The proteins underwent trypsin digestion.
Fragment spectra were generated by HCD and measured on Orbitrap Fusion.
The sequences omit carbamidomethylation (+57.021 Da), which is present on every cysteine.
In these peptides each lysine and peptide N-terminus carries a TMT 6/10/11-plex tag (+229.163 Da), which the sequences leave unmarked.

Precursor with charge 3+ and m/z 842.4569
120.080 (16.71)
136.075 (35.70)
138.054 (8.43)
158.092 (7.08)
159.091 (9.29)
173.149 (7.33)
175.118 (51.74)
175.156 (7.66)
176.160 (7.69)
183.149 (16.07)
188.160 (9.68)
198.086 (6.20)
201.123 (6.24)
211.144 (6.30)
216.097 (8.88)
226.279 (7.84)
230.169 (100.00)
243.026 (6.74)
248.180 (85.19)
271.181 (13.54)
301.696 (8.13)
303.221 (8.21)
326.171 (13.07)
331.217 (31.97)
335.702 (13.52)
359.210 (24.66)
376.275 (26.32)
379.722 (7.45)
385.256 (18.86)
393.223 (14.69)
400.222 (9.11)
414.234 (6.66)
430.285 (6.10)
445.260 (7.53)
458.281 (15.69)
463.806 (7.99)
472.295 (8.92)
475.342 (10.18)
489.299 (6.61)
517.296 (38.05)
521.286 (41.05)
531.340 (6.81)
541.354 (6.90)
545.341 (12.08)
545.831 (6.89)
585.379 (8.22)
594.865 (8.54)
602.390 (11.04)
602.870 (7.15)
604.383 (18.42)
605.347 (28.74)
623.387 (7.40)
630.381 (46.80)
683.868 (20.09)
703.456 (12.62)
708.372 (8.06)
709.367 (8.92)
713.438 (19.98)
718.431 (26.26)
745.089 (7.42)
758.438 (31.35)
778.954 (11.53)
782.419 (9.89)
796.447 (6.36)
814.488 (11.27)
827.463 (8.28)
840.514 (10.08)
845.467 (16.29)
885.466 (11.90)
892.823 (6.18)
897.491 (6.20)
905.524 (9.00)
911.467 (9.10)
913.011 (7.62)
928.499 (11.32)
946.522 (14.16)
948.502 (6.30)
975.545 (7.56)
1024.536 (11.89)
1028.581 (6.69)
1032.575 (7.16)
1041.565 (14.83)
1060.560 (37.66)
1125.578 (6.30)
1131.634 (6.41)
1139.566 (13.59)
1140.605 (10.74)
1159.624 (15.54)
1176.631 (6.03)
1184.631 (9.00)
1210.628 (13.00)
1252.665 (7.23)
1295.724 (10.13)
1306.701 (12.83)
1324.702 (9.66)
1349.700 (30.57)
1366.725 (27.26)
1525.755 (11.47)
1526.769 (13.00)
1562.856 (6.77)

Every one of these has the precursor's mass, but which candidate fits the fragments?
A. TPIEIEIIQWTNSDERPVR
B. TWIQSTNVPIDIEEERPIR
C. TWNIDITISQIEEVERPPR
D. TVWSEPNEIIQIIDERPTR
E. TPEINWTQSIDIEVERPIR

The answer is B.

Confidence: 99%
Labelled peaks: y1-17 (158.092), imm(W) (159.091), y1 (175.118), int. PI-28 (183.149), int. QS-18 (198.086), int. PI (211.144), int. QS (216.097), whole tag (230.169), y4^2 (271.181), a1 (303.221), int. PID (326.171), b1 (331.217), y5^2 (335.702), y3 (385.256), y6^2 (400.222), a2 (489.299), b2 (517.296), y8^2 (521.286), y4 (541.354), a3 (602.390), b3 (630.381), y11^2 (683.868), b4 (758.438), y6-17 (782.419), b5-18 (827.463), b5 (845.467), b6 (946.522), y8-17 (1024.536), y8 (1041.565), b7 (1060.560), a8 (1131.634), y9-17 (1139.566), b8 (1159.624), y11-17 (1349.700), y11 (1366.725)